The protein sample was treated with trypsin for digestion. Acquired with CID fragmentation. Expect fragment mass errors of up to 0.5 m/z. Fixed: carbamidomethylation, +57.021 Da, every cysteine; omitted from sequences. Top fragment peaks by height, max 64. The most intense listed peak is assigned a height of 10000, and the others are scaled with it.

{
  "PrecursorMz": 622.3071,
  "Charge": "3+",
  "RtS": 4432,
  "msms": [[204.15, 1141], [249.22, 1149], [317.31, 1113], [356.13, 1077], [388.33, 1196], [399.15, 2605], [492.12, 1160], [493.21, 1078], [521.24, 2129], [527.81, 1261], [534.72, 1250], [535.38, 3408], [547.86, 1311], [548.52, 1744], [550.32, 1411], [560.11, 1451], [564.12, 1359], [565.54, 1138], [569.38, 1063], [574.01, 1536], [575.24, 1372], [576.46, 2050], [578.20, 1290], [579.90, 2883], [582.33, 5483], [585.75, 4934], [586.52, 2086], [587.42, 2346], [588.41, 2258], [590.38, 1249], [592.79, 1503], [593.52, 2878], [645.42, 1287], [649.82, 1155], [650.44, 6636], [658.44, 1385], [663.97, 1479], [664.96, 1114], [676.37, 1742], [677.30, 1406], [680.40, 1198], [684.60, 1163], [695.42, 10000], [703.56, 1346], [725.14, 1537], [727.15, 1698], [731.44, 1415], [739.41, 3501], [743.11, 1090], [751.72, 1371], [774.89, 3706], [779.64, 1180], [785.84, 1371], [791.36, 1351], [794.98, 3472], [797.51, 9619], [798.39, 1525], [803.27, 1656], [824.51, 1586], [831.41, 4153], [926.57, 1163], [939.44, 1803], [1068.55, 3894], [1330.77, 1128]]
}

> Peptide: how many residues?
It contains 16 residues.

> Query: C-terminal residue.
K, that is, lysine.

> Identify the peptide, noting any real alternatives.
YLFSAIEDEFDFALGK
Confidence in the match: 99%
Lower-ranked matches: nothing close

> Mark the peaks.
  204.15 y2+
  317.31 y3+
  388.33 y4+
  535.38 y5+
  650.44 y6+
  797.51 y7+
  926.57 y8+
  521.24 y9++
  585.75 y10++
  794.98 y14++
  582.33 b5+
  695.42 b6+
  824.51 b7+
  939.44 b8+
  1068.55 b9+
  534.72 b9++
  1330.77 b11+
  739.41 b12++
  774.89 b13++
  831.41 b14++
  249.22 a2+
  798.39 y7+ isotope

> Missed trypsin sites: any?
There are none.

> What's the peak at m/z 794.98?
The ion y14++ gives the peak at m/z 794.98; it corresponds to the last 14 residues (FSAIEDEFDFALGK), charge 2+.

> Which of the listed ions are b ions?
b5, b6, b7, b8, b9, b11, b12, b13 and b14.